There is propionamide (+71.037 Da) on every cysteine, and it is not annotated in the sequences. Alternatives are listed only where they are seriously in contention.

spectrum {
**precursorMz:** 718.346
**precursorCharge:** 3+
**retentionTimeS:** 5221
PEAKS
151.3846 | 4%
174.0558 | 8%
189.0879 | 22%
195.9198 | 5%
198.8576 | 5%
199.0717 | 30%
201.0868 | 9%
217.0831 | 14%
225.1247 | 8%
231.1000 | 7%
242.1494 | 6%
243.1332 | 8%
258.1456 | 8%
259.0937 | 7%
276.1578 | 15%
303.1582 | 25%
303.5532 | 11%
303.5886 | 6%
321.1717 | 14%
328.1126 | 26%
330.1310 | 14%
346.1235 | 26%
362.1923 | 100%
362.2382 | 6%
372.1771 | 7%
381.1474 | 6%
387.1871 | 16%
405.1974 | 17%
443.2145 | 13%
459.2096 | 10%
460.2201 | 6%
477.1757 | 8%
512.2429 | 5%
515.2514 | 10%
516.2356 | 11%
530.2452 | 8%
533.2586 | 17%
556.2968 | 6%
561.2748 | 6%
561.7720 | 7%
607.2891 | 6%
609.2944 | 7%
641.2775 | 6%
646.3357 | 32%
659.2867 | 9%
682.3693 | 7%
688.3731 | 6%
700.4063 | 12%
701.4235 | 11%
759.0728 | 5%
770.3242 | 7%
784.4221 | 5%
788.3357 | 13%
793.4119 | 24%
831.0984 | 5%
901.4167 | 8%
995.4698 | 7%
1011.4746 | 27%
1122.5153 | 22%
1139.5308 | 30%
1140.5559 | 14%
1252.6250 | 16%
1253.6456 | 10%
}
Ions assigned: 646.34: y5 | 199.07: b2-18 | 1139.53: y8 | 1011.47: y7 | 346.12: b3 | 328.11: b3-18 | 793.41: y6 | 1122.52: y8-17 | 189.09: a2 | 533.26: y4 | 405.20: y3 | 1252.63: y9 | 387.19: y3-18 | 276.16: y2 | 330.13: internal-AEE | 217.08: b2 | 788.34: b7 | 443.21: internal-ELAE | 516.24: y4-17 | 515.25: y4-18 | 459.21: b4 | 659.29: b6 | 201.09: internal-AE | 258.15: y2-18 | 243.13: internal-EL | 225.12: internal-EL-18 | 901.42: b8 | 530.25: b5 | 561.77: y8-18(2+) 13C | 770.32: b7-18 | 231.10: internal-TE | 259.09: internal-EE | 372.18: internal-EEL | 460.22: internal-LQW[+31.9898] | 561.27: y8-18(2+) | 641.28: b6-18 | 242.15: internal-LQ | 607.29: internal-LQW[+31.9898]F | 512.24: b5-18
Best candidate: DTELAEELLQW[+31.9898]FLQEEK
How sure: fairly high
Runners-up: none
Elemental formula: C96H145N21O35
Share of listed intensity explained: 65%
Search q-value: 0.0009
From protein: Clathrin heavy chain 1 (CLTC, P49951)
Position in protein: 1546-1562
Taxon: Bos taurus
Measured neutral mass: 2152.016 Da
Stretches of unproven order: D1-T2, E16-K17

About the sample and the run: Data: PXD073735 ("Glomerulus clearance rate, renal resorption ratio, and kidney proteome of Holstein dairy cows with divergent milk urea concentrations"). The material is from Bos taurus. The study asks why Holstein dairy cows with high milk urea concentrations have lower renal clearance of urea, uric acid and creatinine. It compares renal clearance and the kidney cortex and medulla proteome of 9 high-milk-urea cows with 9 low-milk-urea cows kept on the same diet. Sample details: strain: German Holstein; material: kidney cortex and medulla; medium: total mixed ration, 15% crude protein. Cleaved with trypsin. Instrument | Q Exactive HF.